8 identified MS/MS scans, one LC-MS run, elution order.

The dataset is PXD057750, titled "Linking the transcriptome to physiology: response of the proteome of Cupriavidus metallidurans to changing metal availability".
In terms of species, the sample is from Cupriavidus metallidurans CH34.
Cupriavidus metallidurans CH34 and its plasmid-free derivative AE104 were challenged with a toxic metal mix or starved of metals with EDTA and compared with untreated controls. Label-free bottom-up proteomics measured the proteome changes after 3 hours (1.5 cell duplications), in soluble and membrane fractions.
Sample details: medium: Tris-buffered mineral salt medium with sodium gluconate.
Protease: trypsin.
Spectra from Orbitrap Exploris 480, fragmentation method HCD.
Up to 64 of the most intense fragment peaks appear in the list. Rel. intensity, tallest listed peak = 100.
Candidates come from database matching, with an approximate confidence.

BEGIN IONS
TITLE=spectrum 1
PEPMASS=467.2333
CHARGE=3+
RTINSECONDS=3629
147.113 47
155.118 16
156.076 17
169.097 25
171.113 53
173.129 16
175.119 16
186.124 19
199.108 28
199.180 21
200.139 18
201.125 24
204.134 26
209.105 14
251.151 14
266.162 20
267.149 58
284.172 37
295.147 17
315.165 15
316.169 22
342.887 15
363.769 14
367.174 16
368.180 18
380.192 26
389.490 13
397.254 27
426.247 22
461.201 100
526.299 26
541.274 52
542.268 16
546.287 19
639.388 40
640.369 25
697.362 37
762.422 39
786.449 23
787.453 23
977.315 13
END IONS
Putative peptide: PTFDIEGVDAAHK
Match confidence: very strong
Explained peaks:
* 147.11 = y_1
* 284.17 = y_2
* 426.25 = y_4
* 541.27 = y_5
* 697.36 = y_7
* 199.11 = b_2
* 461.20 = b_4
* 266.16 = y_2-H2O
* 267.15 = y_2-NH3
* 171.11 = a_2

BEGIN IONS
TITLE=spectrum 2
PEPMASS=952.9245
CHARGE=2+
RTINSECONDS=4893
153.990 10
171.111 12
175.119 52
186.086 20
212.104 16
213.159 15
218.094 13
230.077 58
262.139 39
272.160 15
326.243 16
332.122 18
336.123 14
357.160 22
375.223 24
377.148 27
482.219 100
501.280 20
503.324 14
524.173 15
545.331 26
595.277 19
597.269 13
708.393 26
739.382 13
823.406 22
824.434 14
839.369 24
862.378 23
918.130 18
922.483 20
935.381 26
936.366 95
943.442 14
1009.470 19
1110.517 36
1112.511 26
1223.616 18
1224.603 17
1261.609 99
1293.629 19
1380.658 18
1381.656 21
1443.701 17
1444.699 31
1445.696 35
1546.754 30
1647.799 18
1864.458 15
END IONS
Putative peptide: DNFM(ox)SGDQAVDYGLIDK with an M+1 precursor
Match confidence: very strong
Explained peaks:
* 262.14 = y_2
* 375.22 = y_3
* 545.33 = y_5
* 708.39 = y_6
* 823.41 = y_7
* 922.48 = y_8
* 1293.63 = y_12
* 1380.66 = y_13
* 230.08 = b_2
* 377.15 = b_3
* 524.17 = b_4
* 1381.66 = y_13 M+1

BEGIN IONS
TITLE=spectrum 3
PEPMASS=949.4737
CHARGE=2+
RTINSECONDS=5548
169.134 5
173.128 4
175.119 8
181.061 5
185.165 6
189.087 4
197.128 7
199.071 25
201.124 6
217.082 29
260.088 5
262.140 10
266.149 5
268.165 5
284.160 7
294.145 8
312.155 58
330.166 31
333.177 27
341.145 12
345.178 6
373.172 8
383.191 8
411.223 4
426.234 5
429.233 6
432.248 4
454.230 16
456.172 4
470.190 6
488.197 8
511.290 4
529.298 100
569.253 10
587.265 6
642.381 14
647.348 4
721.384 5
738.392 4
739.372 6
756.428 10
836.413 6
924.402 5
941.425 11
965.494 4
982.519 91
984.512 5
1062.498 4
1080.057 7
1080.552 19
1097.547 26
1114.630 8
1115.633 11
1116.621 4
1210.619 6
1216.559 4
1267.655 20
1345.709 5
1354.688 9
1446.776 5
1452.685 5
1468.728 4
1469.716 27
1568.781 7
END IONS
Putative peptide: ESIVN(deam)SGLDPENLPVADK
Match confidence: strong
Explained peaks:
* 262.14 = y_2
* 333.18 = y_3
* 432.25 = y_4
* 529.30 = y_5
* 642.38 = y_6
* 756.43 = y_7
* 982.52 = y_9
* 1097.55 = y_10
* 1267.66 = y_12
* 1354.69 = y_13
* 1469.72 = y_14
* 1568.78 = y_15
* 217.08 = b_2
* 330.17 = b_3
* 429.23 = b_4
* 511.29 = y_5-H2O
* 965.49 = y_9-NH3
* 1452.69 = y_14-NH3
* 199.07 = b_2-H2O
* 312.16 = b_3-H2O
* 411.22 = b_4-H2O
* 189.09 = a_2
* 169.13 = int. PV-CO
* 173.13 = int. SI-CO
* 197.13 = int. PV
* 201.12 = int. SI
* 260.09 = int. N(deam)SG
* 268.17 = int. PVA
* 341.15 = int. PEN
* 373.17 = int. N(deam)SGL
* 383.19 = int. GLDP
* 454.23 = int. PENL
* 456.17 = int. DPEN

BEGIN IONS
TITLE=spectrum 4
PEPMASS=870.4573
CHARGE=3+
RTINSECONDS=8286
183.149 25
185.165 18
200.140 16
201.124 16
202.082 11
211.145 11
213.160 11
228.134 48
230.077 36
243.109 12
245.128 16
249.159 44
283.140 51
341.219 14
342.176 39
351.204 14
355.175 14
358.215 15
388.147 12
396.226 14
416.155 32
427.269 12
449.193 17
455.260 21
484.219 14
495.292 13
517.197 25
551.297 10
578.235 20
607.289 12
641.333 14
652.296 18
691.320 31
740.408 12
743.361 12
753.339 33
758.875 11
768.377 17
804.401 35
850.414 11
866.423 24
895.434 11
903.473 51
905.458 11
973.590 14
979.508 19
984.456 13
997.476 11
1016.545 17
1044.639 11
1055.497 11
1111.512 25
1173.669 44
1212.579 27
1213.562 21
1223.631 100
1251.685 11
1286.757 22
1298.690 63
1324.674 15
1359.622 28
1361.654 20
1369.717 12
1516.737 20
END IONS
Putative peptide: LVQNWVDGVEVAPGQIVLLENC(cam)R with an M+1 precursor
Match confidence: very strong
Explained peaks:
* 449.19 = y_3
* 578.24 = y_4
* 691.32 = y_5
* 804.40 = y_6
* 903.47 = y_7
* 1016.55 = y_8
* 1298.69 = y_11
* 1369.72 = y_12
* 213.16 = b_2
* 341.22 = b_3
* 455.26 = b_4
* 641.33 = b_5
* 740.41 = b_6
* 895.43 = b_8-NH3
* 185.17 = a_2
* 427.27 = a_4
* 283.14 = int. PGQ
* 342.18 = int. VQN
* 396.23 = int. PGQI
* 495.29 = int. PGQIV

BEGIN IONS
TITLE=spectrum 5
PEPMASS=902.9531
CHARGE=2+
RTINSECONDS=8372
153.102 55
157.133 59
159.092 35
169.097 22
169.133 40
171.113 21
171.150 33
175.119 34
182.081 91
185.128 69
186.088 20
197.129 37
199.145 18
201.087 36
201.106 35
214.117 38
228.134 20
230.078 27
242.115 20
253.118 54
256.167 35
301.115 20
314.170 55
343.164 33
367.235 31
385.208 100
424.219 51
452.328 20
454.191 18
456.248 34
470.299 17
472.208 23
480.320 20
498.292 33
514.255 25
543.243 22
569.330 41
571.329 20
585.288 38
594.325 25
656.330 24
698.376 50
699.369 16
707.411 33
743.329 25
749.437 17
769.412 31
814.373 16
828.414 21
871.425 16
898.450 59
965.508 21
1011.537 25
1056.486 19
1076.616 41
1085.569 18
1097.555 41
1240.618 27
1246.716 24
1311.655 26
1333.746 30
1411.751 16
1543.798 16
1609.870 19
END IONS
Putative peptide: AIAELAEAELNDAVAAAY
Match confidence: very strong
Explained peaks:
* 182.08 = y_1
* 253.12 = y_2
* 185.13 = b_2
* 256.17 = b_3
* 385.21 = b_4
* 498.29 = b_5
* 569.33 = b_6
* 698.38 = b_7
* 769.41 = b_8
* 898.45 = b_9
* 1011.54 = b_10
* 1240.62 = b_12
* 1311.66 = b_13
* 157.13 = a_2
* 470.30 = a_5
* 214.12 = int. AAA
* 301.12 = int. NDA
* 314.17 = int. IAE
* 343.16 = int. LND

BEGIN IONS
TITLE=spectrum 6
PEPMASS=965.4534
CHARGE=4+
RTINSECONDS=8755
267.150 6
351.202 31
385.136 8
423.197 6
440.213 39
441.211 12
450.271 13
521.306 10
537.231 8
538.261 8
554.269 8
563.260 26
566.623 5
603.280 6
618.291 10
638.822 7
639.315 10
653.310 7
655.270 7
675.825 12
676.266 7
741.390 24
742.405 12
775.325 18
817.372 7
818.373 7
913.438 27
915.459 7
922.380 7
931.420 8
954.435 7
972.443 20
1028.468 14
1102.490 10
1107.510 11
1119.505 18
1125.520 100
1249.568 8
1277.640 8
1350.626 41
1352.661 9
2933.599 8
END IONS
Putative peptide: TSNPNSATAQFFVNVVDNPNLDYPQPDGN(deam)GYAVFGK
Match confidence: strong
Explained peaks:
* 351.20 = y_3
* 450.27 = y_4
* 521.31 = y_5
* 741.39 = y_7
* 913.44 = y_9
* 1028.47 = y_10
* 1125.52 = y_11
* 563.26 = y_11 2+
* 1350.63 = y_13
* 675.83 = y_13 2+
* 972.44 = b_10
* 1119.51 = b_11
* 1107.51 = y_11-H2O
* 618.29 = y_12-H2O 2+
* 655.27 = b_7-NH3
* 954.44 = b_10-H2O
* 1102.49 = b_11-NH3
* 385.14 = int. PDGN(deam)
* 440.21 = int. PNLD
* 603.28 = int. PNLDY

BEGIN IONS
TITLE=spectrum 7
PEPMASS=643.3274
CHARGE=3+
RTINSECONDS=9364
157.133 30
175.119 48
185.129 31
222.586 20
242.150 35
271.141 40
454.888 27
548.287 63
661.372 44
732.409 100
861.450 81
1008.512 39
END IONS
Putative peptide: AAQALVDSYFEALEMIR with an M+1 precursor
Match confidence: strong
Explained peaks:
* 175.12 = y_1
* 548.29 = y_4
* 661.37 = y_5
* 732.41 = y_6
* 861.45 = y_7
* 1008.51 = y_8
* 271.14 = b_3
* 157.13 = int. AL-CO
* 185.13 = int. AL

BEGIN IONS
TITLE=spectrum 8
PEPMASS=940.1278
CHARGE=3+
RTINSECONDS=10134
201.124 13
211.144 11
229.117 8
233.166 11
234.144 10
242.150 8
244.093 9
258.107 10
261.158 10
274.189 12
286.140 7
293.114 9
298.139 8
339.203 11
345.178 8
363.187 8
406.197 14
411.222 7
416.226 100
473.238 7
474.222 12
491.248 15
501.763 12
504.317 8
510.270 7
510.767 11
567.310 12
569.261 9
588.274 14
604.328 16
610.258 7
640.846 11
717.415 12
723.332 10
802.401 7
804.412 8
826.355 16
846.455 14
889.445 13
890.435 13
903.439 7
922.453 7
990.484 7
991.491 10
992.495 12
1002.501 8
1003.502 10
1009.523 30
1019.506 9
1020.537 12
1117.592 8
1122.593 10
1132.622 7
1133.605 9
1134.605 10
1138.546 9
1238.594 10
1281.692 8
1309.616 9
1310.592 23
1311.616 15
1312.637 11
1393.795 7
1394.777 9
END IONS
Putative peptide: LDLSMYPIQDDQEFIYELLQESK with an M+1 precursor
Match confidence: very strong
Explained peaks:
* 234.14 = y_2
* 363.19 = y_3
* 491.25 = y_4
* 604.33 = y_5
* 717.42 = y_6
* 846.46 = y_7
* 1009.52 = y_8
* 1122.59 = y_9
* 1238.59 = y_20 2+
* 229.12 = b_2
* 723.33 = b_6
* 345.18 = y_3-H2O
* 473.24 = y_4-H2O
* 474.22 = y_4-NH3
* 991.49 = y_8-H2O
* 992.50 = y_8-NH3
* 990.48 = y_16-H2O 2+
* 411.22 = b_4-H2O
* 201.12 = a_2
* 339.20 = int. PIQ
* 406.20 = int. IYE